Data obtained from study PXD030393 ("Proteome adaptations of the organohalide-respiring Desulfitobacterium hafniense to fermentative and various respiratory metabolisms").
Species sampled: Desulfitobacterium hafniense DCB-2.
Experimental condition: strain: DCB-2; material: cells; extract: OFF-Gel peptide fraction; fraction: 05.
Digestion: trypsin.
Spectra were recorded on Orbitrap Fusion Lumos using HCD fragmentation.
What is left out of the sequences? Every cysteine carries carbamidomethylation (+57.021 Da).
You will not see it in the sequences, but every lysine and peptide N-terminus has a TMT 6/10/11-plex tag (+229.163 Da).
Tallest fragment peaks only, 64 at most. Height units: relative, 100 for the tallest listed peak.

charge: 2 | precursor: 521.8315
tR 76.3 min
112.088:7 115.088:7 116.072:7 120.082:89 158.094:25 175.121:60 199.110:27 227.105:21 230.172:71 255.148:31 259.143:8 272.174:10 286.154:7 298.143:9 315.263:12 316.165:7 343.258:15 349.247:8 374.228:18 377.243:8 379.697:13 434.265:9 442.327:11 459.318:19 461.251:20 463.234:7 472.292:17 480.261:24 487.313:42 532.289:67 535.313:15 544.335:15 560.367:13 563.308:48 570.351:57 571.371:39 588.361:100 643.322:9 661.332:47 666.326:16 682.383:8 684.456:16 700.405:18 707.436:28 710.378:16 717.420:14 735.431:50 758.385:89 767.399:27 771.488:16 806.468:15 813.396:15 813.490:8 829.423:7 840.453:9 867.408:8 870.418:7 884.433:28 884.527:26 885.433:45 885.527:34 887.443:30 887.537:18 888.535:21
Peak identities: 175.121 -> y1, 272.174 -> y2, 472.292 -> y4, 700.405 -> y6, 343.258 -> b1, 442.327 -> b2, 571.371 -> b3, 684.456 -> b4, 771.488 -> b5, 158.094 -> y1-17, 255.148 -> y2-17, 315.263 -> a1, 112.088 -> imm R-17, 230.172 -> intact tag
Suggested sequence: IVEISPR
Chance of being right: 98%
Molecular formula: C44[13C]4H84N11[15N]O13
Protein: YbbR family protein (Dhaf_0833, B8FX10)